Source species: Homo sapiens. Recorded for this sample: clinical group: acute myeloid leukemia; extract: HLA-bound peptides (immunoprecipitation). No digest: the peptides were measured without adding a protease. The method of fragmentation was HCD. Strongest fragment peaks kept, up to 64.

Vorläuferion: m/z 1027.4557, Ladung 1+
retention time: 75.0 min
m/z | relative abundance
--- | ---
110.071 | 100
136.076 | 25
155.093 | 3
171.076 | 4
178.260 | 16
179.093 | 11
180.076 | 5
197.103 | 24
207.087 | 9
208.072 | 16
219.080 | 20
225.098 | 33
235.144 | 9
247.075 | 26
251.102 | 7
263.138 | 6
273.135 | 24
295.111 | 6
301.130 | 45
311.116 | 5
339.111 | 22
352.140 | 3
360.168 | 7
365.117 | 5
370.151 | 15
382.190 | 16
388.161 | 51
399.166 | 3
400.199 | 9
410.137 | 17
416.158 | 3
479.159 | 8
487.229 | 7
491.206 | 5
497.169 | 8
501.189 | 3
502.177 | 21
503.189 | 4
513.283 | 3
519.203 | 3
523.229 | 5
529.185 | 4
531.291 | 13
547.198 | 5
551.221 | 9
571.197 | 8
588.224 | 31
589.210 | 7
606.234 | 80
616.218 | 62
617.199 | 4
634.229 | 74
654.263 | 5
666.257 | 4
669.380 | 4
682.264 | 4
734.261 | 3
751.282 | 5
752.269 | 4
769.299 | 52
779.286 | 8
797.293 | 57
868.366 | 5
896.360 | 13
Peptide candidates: {"DMYSHYVL": "high"}
Calculated monoisotopic mass: 1026.4481 Da
Precursor mass error: +0.3 ppm
Bond coverage: 6 of 7
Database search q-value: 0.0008
Taxon: Homo sapiens
Ions assigned: imm H 110.071, imm Y 136.076, internal SH-CO 197.103, internal SH-H2O 207.087, a2 219.080, internal SH 225.098, internal YV-CO 235.144, b2 247.075, internal YS 251.102, internal YV 263.138, internal HY-CO 273.135, internal MY 295.111, internal HY 301.130, internal YSH-H2O 370.151, internal YSH 388.161, internal HYV 400.199, b3 410.137, b4-H2O 479.159, internal SHYV 487.229, b4 497.169, y4-H2O 513.283, internal MYSH 519.203, y4 531.291, internal YSHY 551.221, a5 606.234, b5-H2O 616.218, b5 634.229, a6 769.299, b6-H2O 779.286, b6 797.293, a7 868.366, b7 896.360